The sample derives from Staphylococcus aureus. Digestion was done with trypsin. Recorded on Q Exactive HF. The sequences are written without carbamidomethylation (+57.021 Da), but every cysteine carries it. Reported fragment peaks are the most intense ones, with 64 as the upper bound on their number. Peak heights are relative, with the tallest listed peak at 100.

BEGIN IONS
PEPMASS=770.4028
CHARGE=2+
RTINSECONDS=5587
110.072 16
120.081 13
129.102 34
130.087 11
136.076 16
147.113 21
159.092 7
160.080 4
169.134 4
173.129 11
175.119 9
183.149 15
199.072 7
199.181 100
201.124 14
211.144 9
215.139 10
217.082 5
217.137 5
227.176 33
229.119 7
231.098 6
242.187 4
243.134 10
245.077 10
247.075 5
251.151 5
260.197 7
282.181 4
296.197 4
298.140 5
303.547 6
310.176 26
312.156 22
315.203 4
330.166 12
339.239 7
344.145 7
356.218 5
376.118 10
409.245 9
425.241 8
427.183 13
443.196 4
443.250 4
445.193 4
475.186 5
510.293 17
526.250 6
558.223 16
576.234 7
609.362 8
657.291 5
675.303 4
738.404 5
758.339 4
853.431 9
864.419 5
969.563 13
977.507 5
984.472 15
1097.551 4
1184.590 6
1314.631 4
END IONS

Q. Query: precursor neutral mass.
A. Neutral mass = 2 × (m/z − 1.00728) = 1538.791 Da.

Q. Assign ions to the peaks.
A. y1 at 147.113; y2 at 310.176; y3 at 409.245; y4 at 510.293; y5 at 609.362; y6 at 738.404; y7 at 853.431; y8 at 984.472; y9 at 1097.551; y10 at 1184.590; b2 at 227.176; b3 at 356.218; b4 at 443.250; y1-H2O at 129.102; y1-NH3 at 130.087; b4-H2O at 425.241; a2 at 199.181; internal SL-CO at 173.129; internal ES-H2O at 199.072; internal SL at 201.124; internal IE-CO at 215.139; internal ES at 217.082; internal EV at 229.119; internal IE at 243.134; internal DE at 245.077; internal MD at 247.075; internal IES-H2O at 312.156; internal IES at 330.166; internal DEV at 344.145; internal MDE at 376.118; internal DEVT at 445.193; internal MDEV at 475.186; imm. Y at 136.076

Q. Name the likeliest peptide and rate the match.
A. LIESLMDEVTVYK, probability 0.99

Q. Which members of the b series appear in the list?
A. b2, b3 and b4.

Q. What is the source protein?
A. Serine-protein kinase RsbW (rsbW, P0C1V2), residues 120 to 132; number of other genes with the same peptide: 1.